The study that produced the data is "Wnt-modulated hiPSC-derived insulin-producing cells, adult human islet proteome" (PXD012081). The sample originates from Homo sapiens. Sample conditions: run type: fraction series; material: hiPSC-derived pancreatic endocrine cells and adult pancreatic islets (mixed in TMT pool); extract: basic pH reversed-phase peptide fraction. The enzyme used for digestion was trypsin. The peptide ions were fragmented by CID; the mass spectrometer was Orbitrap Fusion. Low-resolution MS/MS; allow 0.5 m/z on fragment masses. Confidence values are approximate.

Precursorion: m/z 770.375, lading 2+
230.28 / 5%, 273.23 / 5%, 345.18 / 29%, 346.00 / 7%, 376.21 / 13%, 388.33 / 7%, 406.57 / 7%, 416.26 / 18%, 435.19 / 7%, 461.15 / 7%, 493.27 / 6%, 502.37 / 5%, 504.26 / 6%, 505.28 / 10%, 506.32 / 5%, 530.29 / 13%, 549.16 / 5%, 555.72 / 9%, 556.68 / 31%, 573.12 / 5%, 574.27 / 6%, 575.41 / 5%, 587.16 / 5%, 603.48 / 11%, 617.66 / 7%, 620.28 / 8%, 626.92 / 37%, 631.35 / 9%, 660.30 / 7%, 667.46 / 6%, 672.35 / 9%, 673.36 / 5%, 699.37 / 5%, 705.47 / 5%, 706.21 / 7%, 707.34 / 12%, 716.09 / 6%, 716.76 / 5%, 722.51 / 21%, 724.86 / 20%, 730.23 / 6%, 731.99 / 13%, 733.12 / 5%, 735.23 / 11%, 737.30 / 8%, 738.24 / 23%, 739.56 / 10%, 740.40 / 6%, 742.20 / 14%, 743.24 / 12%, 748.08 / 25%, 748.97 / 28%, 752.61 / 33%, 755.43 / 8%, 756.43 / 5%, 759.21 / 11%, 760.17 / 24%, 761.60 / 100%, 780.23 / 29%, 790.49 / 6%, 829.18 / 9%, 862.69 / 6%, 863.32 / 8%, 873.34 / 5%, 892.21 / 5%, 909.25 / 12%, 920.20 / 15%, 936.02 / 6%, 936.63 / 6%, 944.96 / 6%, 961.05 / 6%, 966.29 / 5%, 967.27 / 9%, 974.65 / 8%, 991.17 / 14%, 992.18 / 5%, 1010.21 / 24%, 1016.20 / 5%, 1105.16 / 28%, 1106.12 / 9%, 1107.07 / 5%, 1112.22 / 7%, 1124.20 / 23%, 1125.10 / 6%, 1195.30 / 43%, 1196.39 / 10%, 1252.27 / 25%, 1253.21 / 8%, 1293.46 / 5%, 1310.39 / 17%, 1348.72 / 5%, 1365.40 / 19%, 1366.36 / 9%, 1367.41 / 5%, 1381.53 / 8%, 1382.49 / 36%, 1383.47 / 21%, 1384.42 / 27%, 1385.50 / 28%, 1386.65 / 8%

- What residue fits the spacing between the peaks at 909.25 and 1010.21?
  The observed gap, 100.96, agrees with the residue mass of threonine (T), 101.05.

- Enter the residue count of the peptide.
  11 amino acid residues.

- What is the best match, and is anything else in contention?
  1. [+229.1629]-DANTEC[+57.0215]ANFIR (99%)

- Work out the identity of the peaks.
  [(435.19, "y3"), (549.16, "y4"), (620.28, "y5"), (780.23, "y6"), (909.25, "y7"), (1010.21, "y8"), (1124.20, "y9"), (1195.30, "y10"), (345.18, "b1"), (416.26, "b2"), (530.29, "b3"), (631.35, "b4"), (760.17, "b5"), (920.20, "b6"), (991.17, "b7"), (1105.16, "b8"), (1252.27, "b9"), (1365.40, "b10"), (742.20, "b5-H2O"), (761.60, "p-H2O++"), (1106.12, "b8 M+1"), (1125.10, "y9 M+1"), (1196.39, "y10 M+1"), (1253.21, "b9 M+1"), (1366.36, "b10 M+1")]

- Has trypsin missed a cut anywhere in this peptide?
  The peptide contains none.

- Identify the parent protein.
  Semaphorin-3D (SEMA3D, O95025), residues 123 to 133.